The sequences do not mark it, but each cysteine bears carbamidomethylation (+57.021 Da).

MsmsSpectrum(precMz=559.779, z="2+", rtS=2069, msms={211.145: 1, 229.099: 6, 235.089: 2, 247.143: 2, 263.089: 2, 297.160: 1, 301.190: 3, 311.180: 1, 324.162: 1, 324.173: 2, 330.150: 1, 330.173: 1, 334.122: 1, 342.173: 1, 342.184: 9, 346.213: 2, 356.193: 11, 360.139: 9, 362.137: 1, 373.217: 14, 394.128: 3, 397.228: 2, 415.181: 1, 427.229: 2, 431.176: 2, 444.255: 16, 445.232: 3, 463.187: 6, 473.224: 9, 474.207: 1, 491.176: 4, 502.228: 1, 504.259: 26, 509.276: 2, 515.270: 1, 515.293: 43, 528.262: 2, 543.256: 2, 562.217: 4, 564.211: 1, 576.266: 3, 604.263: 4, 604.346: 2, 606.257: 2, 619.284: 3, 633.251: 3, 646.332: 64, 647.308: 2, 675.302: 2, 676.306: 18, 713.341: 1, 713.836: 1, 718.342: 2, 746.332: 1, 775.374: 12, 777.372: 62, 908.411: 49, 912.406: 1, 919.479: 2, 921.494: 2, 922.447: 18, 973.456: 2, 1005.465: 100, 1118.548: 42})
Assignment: LPMMMAAPTR
Posterior probability: 99%
Mods: none | Formula: C47H83N13O12S3 | Monoisotopic mass: 1117.5446 Da | Backbone bonds with an ion: 7 of 9 | From protein: 2OG-Fe(II) oxygenase-related protein (CCNA_02972, A0A0H3CBX2) | Residues: 146-155 | Measured neutral mass: 1117.543 Da | Order not shown by the fragments: P8-R10
Peak annotations:
- 1005.465: y9+
- 646.332: y6+
- 777.372: y7+
- 908.411: y8+
- 515.293: y5+
- 1118.548: parent+
- 444.255: y4+
- 373.217: y3+
- 356.193: y3-NH3+
- 473.224: b4+
- 342.184: b3+
- 360.139: int(PMM)
- 229.099: int(PM)
- 491.176: int(PMMM)
- 604.263: b5+
- 562.217: int(PMMMA)
- 576.266: a5+
- 394.128: int(MMM)
- 445.232: a4+
- 633.251: int(PMMMAA)
- 324.173: b3-H2O+
- 427.229: y4-NH3+
- 263.089: int(MM)
- 675.302: b6+
- 718.342: a7+
- 647.308: a6+
- 746.332: b7+
- 334.122: int(MMA)
- 211.145: b2+

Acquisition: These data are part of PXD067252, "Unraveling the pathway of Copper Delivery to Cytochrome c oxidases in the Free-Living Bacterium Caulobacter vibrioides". organism=Caulobacter vibrioides NA1000. Enzyme: trypsin. Instrument used: timsTOF Pro.